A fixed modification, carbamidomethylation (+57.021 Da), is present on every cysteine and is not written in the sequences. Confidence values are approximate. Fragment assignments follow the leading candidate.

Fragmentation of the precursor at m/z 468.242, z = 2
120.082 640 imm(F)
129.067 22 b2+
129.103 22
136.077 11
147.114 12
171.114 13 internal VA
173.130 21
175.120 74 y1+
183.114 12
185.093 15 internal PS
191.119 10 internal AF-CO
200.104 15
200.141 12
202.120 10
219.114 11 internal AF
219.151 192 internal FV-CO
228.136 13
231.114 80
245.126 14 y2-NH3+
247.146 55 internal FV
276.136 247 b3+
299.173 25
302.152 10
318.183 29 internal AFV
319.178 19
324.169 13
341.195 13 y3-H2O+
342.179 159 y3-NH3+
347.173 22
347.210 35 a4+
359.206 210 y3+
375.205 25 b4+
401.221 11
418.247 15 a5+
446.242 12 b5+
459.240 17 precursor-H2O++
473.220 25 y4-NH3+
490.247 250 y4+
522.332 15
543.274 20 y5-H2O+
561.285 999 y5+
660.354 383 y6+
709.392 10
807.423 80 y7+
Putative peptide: GAFVAMPSR
Estimated confidence: very high, 99%
Modifications: none | Formula: C41H66N12O11S | Calculated mass: 934.4695 Da | Backbone bonds with an ion: 6 of 8 | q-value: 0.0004 | Measured neutral mass: 934.469 Da | Stretches of unproven order: G1-A2, P7-S8

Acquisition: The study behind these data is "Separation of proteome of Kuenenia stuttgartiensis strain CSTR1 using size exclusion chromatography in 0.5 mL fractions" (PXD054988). Organism: Candidatus Kuenenia stuttgartensis. Sample conditions: run type: fraction series; strain: CSTR1; material: cell extract; extract: size exclusion fraction F4 (0.5 mL); fraction: F4. Peptides were generated by digestion with trypsin. Spectra were recorded on Orbitrap Fusion using HCD fragmentation.